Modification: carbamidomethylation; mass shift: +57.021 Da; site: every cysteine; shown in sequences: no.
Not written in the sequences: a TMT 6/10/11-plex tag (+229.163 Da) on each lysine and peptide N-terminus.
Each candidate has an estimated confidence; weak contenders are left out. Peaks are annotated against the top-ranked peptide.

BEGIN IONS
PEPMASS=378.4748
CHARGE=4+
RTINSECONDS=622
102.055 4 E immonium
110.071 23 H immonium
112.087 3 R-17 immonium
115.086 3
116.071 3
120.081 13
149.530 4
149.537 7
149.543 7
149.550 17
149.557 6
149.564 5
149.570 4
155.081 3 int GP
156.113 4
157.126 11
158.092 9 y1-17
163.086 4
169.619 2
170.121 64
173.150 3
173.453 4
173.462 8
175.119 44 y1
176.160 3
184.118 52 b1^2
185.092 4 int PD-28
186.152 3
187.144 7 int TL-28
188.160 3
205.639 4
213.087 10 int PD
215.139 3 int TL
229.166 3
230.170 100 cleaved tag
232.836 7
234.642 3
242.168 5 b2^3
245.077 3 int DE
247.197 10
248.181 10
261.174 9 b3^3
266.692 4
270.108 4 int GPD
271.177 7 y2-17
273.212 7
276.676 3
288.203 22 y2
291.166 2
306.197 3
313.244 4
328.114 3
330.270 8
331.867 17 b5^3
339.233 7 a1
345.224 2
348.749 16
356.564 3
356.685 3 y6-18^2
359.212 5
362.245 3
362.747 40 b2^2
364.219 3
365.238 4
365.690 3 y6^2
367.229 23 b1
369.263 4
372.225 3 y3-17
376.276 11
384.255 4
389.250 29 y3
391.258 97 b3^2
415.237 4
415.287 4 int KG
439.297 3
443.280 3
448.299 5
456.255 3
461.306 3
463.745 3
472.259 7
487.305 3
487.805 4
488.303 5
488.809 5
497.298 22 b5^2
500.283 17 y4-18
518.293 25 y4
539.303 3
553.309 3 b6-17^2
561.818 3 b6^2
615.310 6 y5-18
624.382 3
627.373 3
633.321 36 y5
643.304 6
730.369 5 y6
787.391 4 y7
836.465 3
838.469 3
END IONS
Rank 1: HKGPDETLR
Confidence: high
Not ruled out: none close
Elemental formula: C60[13C]8H113N17[15N]2O19
Intensity explained: 64%
Bond coverage: 8 of 8
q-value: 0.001
Protein match: Bifunctional phosphoribosylaminoimidazole carboxylase/phosphoribosylaminoimidazole succinocarboxamide synthetase (PAICS, P22234)
Position in protein: 303-311
Neutral mass: 1509.870 Da
Residues the ladder does not order: none

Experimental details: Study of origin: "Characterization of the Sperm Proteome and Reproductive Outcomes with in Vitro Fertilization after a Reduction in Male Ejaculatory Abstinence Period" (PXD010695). Species of origin: Homo sapiens. Experimental condition: material: sperm from semen; clinical group: normal. Proteins were cut into peptides with trypsin. Note that the data were acquired on Orbitrap Fusion with HCD fragmentation.